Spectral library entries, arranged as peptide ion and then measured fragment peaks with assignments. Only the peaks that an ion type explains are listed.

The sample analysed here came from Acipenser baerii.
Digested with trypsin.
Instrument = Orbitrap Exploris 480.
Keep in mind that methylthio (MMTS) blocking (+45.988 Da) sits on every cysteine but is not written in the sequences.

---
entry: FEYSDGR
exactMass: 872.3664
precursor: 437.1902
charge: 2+
peaks:
  102.055: 5  # immonium E
  120.081: 100  # immonium F
  136.075: 13  # immonium Y
  158.092: 2  # y1-17
  175.119: 3  # y1
  215.113: 2  # y2-17
  232.140: 37  # y2
  249.123: 48  # a2
  277.118: 17  # b2
  330.139: 4  # y3-17
  347.167: 13  # y3
  434.199: 25  # y4
  597.263: 78  # y5
  708.295: 9  # y6-18
  726.305: 26  # y6
Match confidence: high

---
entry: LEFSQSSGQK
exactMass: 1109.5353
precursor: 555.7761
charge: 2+
peaks:
  102.054: 13  # immonium E
  120.081: 33  # immonium F
  129.101: 23  # y1-18
  147.113: 15  # y1
  207.113: 5  # int(FS-28)
  215.138: 91  # a2
  235.107: 5  # int(FS)
  243.131: 57  # b2
  275.171: 7  # y2
  332.193: 19  # y3
  402.198: 6  # y4-17
  419.226: 16  # y4
  506.256: 30  # y5
  617.291: 12  # y6-17
  634.318: 18  # y6
  721.349: 61  # y7
  868.415: 100  # y8
  979.441: 12  # y9-18
  997.462: 15  # y9
Match confidence: high